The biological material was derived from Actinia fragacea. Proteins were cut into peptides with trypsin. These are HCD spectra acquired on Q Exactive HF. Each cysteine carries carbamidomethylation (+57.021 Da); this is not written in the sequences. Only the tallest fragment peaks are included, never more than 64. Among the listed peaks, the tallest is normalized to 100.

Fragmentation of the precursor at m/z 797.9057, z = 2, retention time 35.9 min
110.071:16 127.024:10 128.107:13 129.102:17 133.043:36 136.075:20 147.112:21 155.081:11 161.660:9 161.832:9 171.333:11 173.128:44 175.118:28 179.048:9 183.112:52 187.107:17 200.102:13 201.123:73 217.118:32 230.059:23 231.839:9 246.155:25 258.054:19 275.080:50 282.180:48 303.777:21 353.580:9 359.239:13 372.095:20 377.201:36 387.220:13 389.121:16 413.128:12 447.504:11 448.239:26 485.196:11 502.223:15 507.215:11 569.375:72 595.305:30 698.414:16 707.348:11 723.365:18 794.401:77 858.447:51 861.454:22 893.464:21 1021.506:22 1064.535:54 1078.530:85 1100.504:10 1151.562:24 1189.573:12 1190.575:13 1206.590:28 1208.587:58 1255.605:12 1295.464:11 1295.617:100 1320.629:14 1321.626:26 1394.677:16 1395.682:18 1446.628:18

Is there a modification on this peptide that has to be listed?
Nope.

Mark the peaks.
y1 +K 147.112
y3 +TE 377.201
y4 +A 448.239
y5 +F 595.305
y6 +Q 723.365
y7 +A 794.401
y8 +V 893.464
y10 +GN 1064.535
y11 +S 1151.562
y12 +G 1208.587
y13 +S 1295.617
y14 +V 1394.677
b2 +VT 201.123
b4 +VS 387.220
y1-18 129.102
y12-18 1190.575
b2-18 183.112
b3-18 282.180
a2 173.128
int. VS 187.107
int. AQ 200.102
y14 13C 1395.682

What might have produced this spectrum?
VTVSGSGNVAQFATEK
Estimated probability: 99%

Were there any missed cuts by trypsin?
No.